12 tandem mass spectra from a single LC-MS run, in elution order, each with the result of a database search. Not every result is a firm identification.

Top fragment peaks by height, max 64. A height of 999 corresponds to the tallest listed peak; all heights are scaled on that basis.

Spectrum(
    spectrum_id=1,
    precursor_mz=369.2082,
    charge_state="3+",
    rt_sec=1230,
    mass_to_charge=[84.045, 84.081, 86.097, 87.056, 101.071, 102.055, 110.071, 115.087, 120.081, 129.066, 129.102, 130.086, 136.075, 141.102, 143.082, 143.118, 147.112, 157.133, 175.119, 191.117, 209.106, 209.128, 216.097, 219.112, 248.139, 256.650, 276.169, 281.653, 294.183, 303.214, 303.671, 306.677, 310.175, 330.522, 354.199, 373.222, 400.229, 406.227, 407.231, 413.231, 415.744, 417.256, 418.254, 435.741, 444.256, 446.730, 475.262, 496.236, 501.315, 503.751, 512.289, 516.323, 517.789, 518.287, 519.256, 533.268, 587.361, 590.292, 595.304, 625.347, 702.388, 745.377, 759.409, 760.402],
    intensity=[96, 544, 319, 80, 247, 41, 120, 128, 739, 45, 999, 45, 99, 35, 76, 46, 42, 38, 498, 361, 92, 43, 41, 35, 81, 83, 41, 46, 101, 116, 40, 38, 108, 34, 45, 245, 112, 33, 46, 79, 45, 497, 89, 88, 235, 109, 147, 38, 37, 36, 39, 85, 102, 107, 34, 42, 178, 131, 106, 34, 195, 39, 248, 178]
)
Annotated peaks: 175.119 y1 +R, 303.214 y2 +K, 417.256 y3 +N, 209.128 y3++, 516.323 y4 +V, 587.361 y5 +A, 294.183 y5++, 759.409 y6 +D[Carbamidomethyl], 444.256 y7++ +K, 517.789 y8++ +F, 219.112 b2 +AF, 519.256 b4 +KD[Carbamidomethyl], 590.292 b5 +A, 400.229 y3-NH3, 435.741 y7-NH3++, 191.117 a2, 276.169 internal-FK, 84.081 imm K-NH3, 87.056 imm N, 120.081 imm F, 518.287 y8++ iso1
Proposed peptide: AFKD[Carbamidomethyl]AVNKR
How sure: 55%
Alternatives: AFK[Carbamidomethyl]DAVNKR, probability 15%
Neutral mass: 1104.603 Da

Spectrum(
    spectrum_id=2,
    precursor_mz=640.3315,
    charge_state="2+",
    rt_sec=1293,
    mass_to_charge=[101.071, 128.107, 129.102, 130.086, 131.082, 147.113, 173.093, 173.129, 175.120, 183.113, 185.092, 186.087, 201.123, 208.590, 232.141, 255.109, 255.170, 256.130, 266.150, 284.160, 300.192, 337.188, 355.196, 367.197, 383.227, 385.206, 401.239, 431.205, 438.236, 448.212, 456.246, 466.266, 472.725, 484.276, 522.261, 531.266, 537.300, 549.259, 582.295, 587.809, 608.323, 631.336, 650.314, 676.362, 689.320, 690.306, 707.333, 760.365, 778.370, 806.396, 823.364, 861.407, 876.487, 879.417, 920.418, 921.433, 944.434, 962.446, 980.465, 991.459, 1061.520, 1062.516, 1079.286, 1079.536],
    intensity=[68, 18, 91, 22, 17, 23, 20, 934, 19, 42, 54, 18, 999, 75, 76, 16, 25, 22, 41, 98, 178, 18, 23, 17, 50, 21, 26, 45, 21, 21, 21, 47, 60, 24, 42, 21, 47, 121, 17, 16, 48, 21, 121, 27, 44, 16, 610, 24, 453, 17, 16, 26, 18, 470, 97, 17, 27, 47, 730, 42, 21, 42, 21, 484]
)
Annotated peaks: 175.120 y1 +R, 448.212 y3 +SE[Carbamidomethyl], 549.259 y4 +T, 650.314 y5 +T, 707.333 y6 +G, 778.370 y7 +A, 879.417 y8 +T, 980.465 y9 +T, 1079.536 y10 +V, 201.123 b2 +TV, 300.192 b3 +V, 401.239 b4 +T, 689.320 y6-H2O, 690.306 y6-NH3, 760.365 y7-H2O, 861.407 y8-H2O, 431.205 y8-H2O++, 962.446 y9-H2O, 1061.520 y10-H2O, 1062.516 y10-NH3, 531.266 y10-H2O++, 183.113 b2-H2O, 383.227 b4-H2O, 484.276 b5-H2O, 173.129 a2, 173.093 internal-TA
Proposed peptide: TVVTTAGTTSE[Carbamidomethyl]R
How sure: 70%
Alternatives: n/a
Neutral mass: 1278.648 Da

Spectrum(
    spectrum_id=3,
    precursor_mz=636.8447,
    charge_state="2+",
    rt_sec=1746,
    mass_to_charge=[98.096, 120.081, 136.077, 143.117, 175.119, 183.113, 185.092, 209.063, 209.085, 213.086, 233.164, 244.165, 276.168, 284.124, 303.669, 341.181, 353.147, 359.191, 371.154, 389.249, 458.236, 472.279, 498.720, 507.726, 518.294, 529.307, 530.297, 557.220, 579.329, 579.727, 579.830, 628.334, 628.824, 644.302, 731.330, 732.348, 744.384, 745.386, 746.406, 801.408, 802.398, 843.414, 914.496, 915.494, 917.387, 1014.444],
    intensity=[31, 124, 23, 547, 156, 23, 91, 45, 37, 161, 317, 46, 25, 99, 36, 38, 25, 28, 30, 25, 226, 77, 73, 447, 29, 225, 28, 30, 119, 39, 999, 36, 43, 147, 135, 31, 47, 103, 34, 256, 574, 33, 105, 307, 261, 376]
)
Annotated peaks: nothing assigned
Proposed peptide: no confident match
Neutral mass: 1271.675 Da

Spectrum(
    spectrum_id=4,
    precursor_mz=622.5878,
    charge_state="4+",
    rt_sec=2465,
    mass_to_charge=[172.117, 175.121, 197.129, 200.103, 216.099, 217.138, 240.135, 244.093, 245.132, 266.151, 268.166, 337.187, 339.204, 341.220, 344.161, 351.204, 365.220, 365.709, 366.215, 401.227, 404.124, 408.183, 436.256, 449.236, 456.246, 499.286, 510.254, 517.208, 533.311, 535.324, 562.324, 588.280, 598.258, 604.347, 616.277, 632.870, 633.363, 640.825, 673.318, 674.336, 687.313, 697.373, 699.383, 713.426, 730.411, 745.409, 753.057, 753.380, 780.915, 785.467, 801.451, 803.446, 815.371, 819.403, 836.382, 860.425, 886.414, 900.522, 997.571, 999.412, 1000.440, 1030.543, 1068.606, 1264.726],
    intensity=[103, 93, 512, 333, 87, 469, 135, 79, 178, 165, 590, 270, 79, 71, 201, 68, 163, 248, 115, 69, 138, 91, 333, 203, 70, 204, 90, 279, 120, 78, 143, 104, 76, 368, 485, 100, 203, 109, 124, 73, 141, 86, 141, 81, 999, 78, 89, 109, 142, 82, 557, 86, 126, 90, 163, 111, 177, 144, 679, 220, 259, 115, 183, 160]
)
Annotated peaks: 745.409 y7, 801.451 y16++, 404.124 b4, 517.208 b5 +L, 616.277 b6 +V, 687.313 b7 +A, 815.371 b8 +Q, 886.414 b9 +A, 588.280 a6
Proposed peptide: C[Carbamidomethyl]DGALVAQAPQPPVAPVAPAITSQ[Deamidated]K
How sure: 50%
Alternatives: C[Carbamidomethyl]DGALVAQAPQPPVAPVAPAITSQK isolated at M+1, probability 25%
Neutral mass: 2486.322 Da

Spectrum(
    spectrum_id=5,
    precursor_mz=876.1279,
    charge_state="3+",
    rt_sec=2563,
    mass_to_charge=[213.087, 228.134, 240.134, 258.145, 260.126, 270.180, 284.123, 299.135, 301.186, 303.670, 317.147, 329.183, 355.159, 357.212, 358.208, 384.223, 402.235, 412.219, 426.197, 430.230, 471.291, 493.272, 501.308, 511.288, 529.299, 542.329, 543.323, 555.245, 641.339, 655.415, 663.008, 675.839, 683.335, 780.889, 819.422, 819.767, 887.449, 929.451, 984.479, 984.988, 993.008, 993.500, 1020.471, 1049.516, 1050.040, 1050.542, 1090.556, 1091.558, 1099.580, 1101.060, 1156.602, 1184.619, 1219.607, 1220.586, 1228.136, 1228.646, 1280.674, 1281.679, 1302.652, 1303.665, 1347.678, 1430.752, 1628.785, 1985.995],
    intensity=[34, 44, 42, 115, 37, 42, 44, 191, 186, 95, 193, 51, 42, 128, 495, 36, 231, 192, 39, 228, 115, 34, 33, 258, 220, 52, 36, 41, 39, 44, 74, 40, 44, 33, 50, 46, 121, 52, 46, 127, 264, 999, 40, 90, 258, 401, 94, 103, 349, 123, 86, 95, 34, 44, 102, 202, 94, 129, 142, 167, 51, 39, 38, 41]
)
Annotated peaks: 301.186 y3 +PGK, 358.208 y4 +G, 471.291 y5 +I, 542.329 y6 +A, 655.415 y7 +L, 1302.652 y13, 1430.752 y14 +K, 993.008 y20++, 260.126 b3 +TAS, 317.147 b4 +G, 430.230 b5 +I, 529.299 b6 +V, 984.479 y20-NH3++, 1090.556 y22-NH3++, 299.135 b4-H2O, 412.219 b5-H2O, 511.288 b6-H2O, 402.235 a5, 240.134 internal-SGI-H2O, 258.145 internal-SGI, 270.180 internal-GIV, 284.123 internal-PDA, 329.183 internal-AEK, 355.159 internal-PDAA, 357.212 internal-SGIV, 426.197 internal-PDAAA, 1303.665 y13 iso1
Proposed peptide: TASGIVIPDAAAEKPDQGEVLAIGPGK, carrying a sodium ion in place of a proton (+21.982 Da) at an undetermined site
How sure: 40%
Alternatives: n/a
Neutral mass: 2625.362 Da

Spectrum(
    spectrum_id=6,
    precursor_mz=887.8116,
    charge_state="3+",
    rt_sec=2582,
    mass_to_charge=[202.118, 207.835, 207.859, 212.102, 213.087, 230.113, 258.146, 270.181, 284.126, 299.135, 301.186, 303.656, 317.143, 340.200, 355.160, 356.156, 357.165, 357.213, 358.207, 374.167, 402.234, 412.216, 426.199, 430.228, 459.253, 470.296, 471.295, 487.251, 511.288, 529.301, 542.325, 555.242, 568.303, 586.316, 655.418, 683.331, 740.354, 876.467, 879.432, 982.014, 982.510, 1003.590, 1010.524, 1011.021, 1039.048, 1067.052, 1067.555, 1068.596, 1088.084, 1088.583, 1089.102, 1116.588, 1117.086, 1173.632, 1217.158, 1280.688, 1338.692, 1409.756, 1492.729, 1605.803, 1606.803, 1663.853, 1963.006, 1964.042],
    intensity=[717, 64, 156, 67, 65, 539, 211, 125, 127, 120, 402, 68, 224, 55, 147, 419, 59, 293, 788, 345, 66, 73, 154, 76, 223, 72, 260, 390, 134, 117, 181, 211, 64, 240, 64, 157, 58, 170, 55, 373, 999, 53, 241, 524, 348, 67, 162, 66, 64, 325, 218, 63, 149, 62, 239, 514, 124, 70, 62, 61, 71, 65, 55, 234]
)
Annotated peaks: 301.186 y3 +PGK, 358.207 y4 +G, 471.295 y5 +I, 542.325 y6 +A, 655.418 y7 +L, 1068.596 y11, 1280.688 y13 +PD, 1963.006 y20, 982.014 y20++, 1088.084 y22++ +VI, 230.113 b2 +[Carbamidomethyl]-TA, 317.143 b3 +S, 374.167 b4 +G, 487.251 b5 +I, 586.316 b6 +V, 982.510 b10, 212.102 b2-H2O, 299.135 b3-H2O, 356.156 b4-H2O, 568.303 b6-H2O, 202.118 a2, 459.253 a5, 213.087 internal-PD, 258.146 internal-EK, 270.181 internal-GIV, 284.126 internal-PDA, 355.160 internal-PDAA, 357.213 internal-SGIV, 426.199 internal-PDAAA, 555.242 internal-PDAAAE
Proposed peptide: [Carbamidomethyl]-TASGIVIPDAAAEKPDQGEVLAIGPGK
How sure: 75%
Alternatives: n/a
Neutral mass: 2660.413 Da

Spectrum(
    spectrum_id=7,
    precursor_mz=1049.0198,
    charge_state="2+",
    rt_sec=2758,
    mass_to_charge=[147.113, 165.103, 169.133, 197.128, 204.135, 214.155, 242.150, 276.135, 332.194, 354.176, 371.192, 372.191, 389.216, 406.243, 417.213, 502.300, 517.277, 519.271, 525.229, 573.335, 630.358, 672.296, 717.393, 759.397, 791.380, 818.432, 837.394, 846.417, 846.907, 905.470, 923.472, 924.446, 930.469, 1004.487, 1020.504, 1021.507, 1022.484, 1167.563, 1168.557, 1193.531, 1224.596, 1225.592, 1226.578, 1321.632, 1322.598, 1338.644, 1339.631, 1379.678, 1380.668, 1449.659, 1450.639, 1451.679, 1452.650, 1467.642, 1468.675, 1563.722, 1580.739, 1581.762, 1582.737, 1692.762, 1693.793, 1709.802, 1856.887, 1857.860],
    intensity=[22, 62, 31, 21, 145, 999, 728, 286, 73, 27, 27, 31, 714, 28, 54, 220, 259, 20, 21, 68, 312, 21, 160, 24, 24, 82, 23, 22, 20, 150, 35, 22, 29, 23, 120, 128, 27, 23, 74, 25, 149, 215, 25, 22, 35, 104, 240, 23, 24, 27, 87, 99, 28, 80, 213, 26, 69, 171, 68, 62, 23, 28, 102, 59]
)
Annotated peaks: 147.113 y1 +K, 204.135 y2 +G, 332.194 y3 +Q, 502.300 y5 +LG, 573.335 y6 +A, 717.393 y8 +SG, 818.432 y9 +T, 905.470 y10 +S, 1020.504 y11 +D, 1167.563 y12 +F, 1224.596 y13 +G, 1338.644 y14 +N, 1467.642 y15 +E, 1580.739 y16 +L, 242.150 b2 +[Carbamidomethyl]-AI, 389.216 b3 +F, 517.277 b4 +Q, 630.358 b5 +L, 759.397 b6 +E, 930.469 b8 +NG, 1380.668 b12, 372.191 y4-NH3, 1563.722 y16-NH3, 1449.659 b13-H2O, 1450.639 b13-NH3, 214.155 a2, 276.135 internal-FQ, 371.192 internal-QLE, 1021.507 y11 iso1, 1225.592 y13 iso1
Proposed peptide: [Carbamidomethyl]-AIFQLENGFDSTSGALGQGK
How sure: 70%
Alternatives: n/a
Neutral mass: 2096.025 Da

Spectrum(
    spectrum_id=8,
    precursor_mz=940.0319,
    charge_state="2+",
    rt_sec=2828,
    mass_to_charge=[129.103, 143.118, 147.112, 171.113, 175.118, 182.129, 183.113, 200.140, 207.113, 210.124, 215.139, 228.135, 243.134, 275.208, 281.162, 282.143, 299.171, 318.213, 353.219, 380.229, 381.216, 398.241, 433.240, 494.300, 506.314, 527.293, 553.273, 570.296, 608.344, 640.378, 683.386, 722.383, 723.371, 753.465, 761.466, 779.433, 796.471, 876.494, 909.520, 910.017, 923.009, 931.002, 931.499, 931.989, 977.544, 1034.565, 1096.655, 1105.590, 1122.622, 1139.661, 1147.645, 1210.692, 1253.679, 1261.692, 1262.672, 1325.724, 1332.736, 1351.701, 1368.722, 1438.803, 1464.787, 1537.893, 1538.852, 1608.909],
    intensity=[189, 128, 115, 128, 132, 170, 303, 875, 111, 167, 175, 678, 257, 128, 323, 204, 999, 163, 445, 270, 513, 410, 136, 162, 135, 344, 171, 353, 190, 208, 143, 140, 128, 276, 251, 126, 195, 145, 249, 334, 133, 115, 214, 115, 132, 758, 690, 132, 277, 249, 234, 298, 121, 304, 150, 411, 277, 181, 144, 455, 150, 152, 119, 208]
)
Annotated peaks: 147.112 y1 +K, 318.213 y2 +K[Carbamyl], 433.240 y3 +D, 570.296 y4 +H, 683.386 y5 +L, 796.471 y6 +L, 1139.661 y9 +PFV, 1253.679 y10 +N, 1368.722 y11 +D, 228.135 b2 +QV, 299.171 b3 +A, 398.241 b4 +V, 129.103 y1-H2O, 553.273 y4-NH3, 779.433 y6-NH3, 1122.622 y9-NH3, 1351.701 y11-NH3, 1464.787 y12-NH3, 210.124 b2-H2O, 281.162 b3-H2O, 282.143 b3-NH3, 380.229 b4-H2O, 381.216 b4-NH3, 494.300 b5-NH3, 608.344 b6-H2O, 722.383 b7-H2O, 723.371 b7-NH3, 200.140 a2, 931.002 prec-H2O++, 931.499 prec-NH3++, 143.118 internal-VA-CO, 171.113 internal-VA
Proposed peptide: QVAVLDNPFVLLHDK[Carbamyl]K
How sure: 85%
Alternatives: n/a
Explained intensity: 50%
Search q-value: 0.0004
Neutral mass: 1878.049 Da

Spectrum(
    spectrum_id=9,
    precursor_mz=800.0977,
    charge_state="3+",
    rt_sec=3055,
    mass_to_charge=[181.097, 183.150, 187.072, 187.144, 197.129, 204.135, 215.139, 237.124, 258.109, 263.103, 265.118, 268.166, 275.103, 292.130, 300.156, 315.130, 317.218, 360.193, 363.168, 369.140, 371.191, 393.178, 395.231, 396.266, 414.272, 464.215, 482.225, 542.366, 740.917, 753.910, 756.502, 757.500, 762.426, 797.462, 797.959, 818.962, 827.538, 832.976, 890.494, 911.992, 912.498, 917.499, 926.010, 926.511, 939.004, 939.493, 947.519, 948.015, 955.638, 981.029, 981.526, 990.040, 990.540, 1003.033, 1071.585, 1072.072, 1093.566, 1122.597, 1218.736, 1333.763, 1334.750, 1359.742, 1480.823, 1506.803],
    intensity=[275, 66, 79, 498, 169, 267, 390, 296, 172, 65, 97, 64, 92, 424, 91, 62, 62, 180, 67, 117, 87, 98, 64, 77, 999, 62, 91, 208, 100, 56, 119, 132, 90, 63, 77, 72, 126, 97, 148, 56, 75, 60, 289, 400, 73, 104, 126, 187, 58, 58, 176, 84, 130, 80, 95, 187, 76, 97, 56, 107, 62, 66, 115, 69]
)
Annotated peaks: nothing assigned
Proposed peptide: unknown
Neutral mass: 2397.271 Da

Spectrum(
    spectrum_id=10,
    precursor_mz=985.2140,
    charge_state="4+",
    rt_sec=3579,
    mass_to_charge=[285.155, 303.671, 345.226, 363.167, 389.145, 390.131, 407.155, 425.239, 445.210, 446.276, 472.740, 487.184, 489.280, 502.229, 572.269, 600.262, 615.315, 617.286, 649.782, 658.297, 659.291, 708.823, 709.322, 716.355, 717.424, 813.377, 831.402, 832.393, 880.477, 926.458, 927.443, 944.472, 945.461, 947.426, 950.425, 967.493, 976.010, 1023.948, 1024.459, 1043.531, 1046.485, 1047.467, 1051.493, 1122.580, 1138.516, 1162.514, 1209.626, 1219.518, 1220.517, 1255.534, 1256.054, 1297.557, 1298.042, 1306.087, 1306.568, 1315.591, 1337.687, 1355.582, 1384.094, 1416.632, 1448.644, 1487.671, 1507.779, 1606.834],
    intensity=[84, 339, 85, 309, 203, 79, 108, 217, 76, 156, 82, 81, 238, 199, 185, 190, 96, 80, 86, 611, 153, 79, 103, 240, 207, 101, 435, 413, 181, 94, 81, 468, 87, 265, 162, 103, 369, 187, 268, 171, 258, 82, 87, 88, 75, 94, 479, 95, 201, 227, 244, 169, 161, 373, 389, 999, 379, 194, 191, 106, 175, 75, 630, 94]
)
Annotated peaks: nothing assigned
Proposed peptide: none found
Neutral mass: 3936.827 Da

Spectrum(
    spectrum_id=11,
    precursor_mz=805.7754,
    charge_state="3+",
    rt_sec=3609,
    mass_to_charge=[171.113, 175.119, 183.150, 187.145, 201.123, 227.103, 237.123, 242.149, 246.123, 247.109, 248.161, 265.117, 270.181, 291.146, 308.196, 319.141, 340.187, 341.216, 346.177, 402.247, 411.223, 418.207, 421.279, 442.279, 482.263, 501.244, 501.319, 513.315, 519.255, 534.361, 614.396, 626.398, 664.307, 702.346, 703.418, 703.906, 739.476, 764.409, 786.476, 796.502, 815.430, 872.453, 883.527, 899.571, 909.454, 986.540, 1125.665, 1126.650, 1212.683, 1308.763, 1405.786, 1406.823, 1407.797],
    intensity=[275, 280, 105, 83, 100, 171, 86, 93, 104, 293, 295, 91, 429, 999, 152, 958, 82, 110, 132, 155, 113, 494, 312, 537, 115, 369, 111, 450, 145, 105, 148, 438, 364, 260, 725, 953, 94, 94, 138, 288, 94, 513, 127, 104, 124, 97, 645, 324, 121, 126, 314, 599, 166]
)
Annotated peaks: 175.119 y1 +R, 442.279 y4 +PLG, 513.315 y5 +A, 626.398 y6 +I, 739.476 y7 +L, 796.502 y8 +G, 883.527 y9 +S, 171.113 b2 +GL, 270.181 b3 +V, 341.216 b4 +A
Proposed peptide: GLVAPVEFIQFAEESGLIAPLGR isolated at M+2
How sure: 45%
Alternatives: GLVAPVEFIQ[Deamidated]FAEESGLIAPLGR isolated at M+1, probability 45%
Neutral mass: 2414.304 Da (M+2 peak)

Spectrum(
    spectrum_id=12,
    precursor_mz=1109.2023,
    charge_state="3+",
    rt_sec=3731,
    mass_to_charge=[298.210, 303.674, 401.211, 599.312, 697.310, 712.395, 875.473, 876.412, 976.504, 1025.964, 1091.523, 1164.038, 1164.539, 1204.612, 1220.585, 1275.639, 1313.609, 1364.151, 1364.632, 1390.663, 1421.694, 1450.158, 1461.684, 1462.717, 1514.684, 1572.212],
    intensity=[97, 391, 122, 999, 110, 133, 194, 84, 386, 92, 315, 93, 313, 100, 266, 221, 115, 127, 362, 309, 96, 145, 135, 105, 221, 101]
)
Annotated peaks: 401.211 y3 +PER, 599.312 y5 +PT, 712.395 y6 +I, 976.504 y8 +TY, 1091.523 y9 +D, 1204.612 y10 +L, 1275.639 y11 +A, 1390.663 y12 +D, 1164.038 y21++, 1220.585 y22++ +L, 1313.609 y24++ +GE, 1364.151 y25++ +T, 1450.158 y27++ +GD, 1514.684 y28++ +E, 298.210 b3 +LAL
Proposed peptide: LALEGDTGELGEVAIMNLADALDTYIPTPER with a calcium ion in place of two protons (+37.947 Da) (unlocalised)
How sure: 40%
Alternatives: n/a
Neutral mass: 3324.585 Da

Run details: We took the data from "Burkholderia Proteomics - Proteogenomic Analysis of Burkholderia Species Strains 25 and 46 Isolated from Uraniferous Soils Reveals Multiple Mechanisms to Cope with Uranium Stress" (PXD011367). Taxonomy: Burkholderia sp. H5.7(2011). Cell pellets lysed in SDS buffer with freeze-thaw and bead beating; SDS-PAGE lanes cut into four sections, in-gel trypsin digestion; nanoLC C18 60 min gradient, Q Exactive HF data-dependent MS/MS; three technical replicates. Recorded for this sample: strain: SRS-46; genome: SAMN08567954; material: cells; treatment: untreated (no uranium); dose: 0 µM uranium; time: 1 day; medium: 4 M medium with 0.04% yeast extract. Proteolytic enzyme: trypsin.